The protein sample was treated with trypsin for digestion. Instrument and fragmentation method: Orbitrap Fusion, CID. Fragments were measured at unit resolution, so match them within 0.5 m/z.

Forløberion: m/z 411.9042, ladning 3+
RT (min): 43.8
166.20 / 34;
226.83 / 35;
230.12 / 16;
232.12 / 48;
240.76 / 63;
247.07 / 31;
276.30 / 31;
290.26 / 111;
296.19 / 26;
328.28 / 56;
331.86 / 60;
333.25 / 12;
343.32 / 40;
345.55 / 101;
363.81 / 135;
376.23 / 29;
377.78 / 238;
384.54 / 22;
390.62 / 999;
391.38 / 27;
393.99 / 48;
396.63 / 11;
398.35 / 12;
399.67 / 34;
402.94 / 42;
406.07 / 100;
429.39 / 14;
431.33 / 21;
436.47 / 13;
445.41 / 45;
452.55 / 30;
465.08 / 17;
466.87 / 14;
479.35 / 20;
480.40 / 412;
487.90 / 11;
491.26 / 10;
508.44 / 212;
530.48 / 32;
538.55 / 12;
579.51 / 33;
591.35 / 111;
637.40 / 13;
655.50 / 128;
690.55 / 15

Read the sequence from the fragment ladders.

The 3+ precursor at m/z 411.9042 corresponds to a neutral mass of 1232.691 Da.

y series, read from the C-terminus, beginning at water plus a proton (19.018):
y2 232.12: +213.10 = a gap that fits G + R, or N + V (order open)
y3 345.55: +113.43 = L/I
y4 508.44: +162.89 = Y
y5 655.50: +147.06 = maybe F, or M(+15.99)
The gap from the last y ion to the whole peptide (MH+) is 578.20, which corresponds to a gap that fits W + Y, after taking off the terminal +229.16 (order open)

b fragments, read from the N-terminus, starting with one proton (1.007):
b1 343.32: +342.31 = L/I with the terminal +229.16
b2 480.40: +137.08 = H
b3 579.51: +99.11 = V

Sequence with mass gaps: (tmt)-LHV[147.06]YL[213.10]. L is written for L/I.

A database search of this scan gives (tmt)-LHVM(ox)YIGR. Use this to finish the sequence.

M(ox) accounts for the 147.06 gap (calc. 147.035).
GR accounts for the 213.10 gap (calc. 213.123).
Total: 1232.690 Da calculated, 1232.691 Da from the precursor.

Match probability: 0.99
Fragment matches: y2 +GR (232.12), y3 +I (345.55), y4 +Y (508.44), y5 +M(ox) (655.50), y6 2+ +V (377.78), b1 +(tmt)-L (343.32), b2 +H (480.40), b3 +V (579.51), b3 2+ (290.26), b4 2+ +M(ox) (363.81), b5 2+ +Y (445.41), b7 2+ +IG (530.48), a2 (452.55), prec-H2O 3+ (406.07)